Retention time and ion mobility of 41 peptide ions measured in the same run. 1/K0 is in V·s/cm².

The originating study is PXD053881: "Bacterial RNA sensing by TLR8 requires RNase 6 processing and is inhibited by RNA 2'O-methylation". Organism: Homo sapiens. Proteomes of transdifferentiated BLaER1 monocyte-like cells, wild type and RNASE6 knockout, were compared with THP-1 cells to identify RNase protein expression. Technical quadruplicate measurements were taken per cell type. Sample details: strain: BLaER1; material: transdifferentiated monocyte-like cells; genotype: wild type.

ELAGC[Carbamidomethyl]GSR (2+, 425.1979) RT 5.7 min; 1/K0 = 0.772
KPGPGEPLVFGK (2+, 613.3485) RT 30.2 min; 1/K0 = 0.904
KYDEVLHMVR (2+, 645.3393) RT 31.8 min; 1/K0 = 0.979
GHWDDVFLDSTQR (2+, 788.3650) RT 58.1 min; 1/K0 = 1.012
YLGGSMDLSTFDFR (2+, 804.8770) RT 80.4 min; 1/K0 = 1.026
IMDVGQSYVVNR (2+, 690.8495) RT 45.5 min; 1/K0 = 0.978
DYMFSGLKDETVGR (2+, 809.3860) RT 57.4 min; 1/K0 = 1.037
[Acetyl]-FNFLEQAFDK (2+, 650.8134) RT 92.5 min; 1/K0 = 0.907
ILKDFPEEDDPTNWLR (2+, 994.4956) RT 74.0 min; 1/K0 = 1.129
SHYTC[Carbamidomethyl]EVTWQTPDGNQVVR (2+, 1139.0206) RT 46.0 min; 1/K0 = 1.193
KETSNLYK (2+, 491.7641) RT 4.3 min; 1/K0 = 0.826
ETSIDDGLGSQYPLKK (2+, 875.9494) RT 42.2 min; 1/K0 = 1.142
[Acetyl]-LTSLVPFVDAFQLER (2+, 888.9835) RT 95.0 min; 1/K0 = 1.101
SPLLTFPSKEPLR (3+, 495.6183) RT 56.2 min; 1/K0 = 0.758
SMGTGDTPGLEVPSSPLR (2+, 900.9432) RT 63.3 min; 1/K0 = 1.082
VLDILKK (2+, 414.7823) RT 26.0 min; 1/K0 = 0.754
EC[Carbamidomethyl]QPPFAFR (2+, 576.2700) RT 47.1 min; 1/K0 = 0.875
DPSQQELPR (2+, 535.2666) RT 16.1 min; 1/K0 = 0.841
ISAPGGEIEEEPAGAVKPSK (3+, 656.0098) RT 34.2 min; 1/K0 = 0.926
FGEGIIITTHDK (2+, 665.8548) RT 40.3 min; 1/K0 = 0.997
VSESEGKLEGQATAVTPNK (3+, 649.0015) RT 23.6 min; 1/K0 = 0.849
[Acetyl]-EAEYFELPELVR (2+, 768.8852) RT 87.1 min; 1/K0 = 1.001
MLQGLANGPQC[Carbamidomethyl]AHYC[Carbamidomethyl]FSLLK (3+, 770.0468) RT 71.7 min; 1/K0 = 0.917
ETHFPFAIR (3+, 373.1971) RT 51.3 min; 1/K0 = 0.719
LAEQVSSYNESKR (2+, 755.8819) RT 12.0 min; 1/K0 = 1.041
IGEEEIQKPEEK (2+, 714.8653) RT 14.5 min; 1/K0 = 0.989
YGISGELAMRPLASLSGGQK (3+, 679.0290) RT 69.4 min; 1/K0 = 0.899
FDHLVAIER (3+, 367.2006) RT 32.9 min; 1/K0 = 0.703
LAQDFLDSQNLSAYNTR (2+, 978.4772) RT 66.8 min; 1/K0 = 1.144
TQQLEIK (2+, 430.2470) RT 13.8 min; 1/K0 = 0.782
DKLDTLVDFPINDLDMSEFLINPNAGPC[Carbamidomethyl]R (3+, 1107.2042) RT 93.6 min; 1/K0 = 1.071
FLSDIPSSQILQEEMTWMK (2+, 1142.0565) RT 88.9 min; 1/K0 = 1.247
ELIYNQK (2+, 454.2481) RT 15.3 min; 1/K0 = 0.803
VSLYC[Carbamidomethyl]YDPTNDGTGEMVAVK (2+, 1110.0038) RT 67.5 min; 1/K0 = 1.203
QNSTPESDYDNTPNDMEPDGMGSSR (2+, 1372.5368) RT 41.3 min; 1/K0 = 1.292
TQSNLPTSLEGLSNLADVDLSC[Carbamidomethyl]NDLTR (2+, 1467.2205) RT 87.4 min; 1/K0 = 1.426
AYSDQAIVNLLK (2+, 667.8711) RT 73.1 min; 1/K0 = 0.964
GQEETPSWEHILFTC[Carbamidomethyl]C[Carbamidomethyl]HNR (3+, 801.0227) RT 64.3 min; 1/K0 = 0.949
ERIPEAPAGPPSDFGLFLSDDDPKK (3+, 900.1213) RT 72.3 min; 1/K0 = 0.953
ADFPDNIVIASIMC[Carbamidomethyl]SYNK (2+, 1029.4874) RT 89.2 min; 1/K0 = 1.177
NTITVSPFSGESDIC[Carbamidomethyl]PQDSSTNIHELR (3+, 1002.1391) RT 66.1 min; 1/K0 = 1.005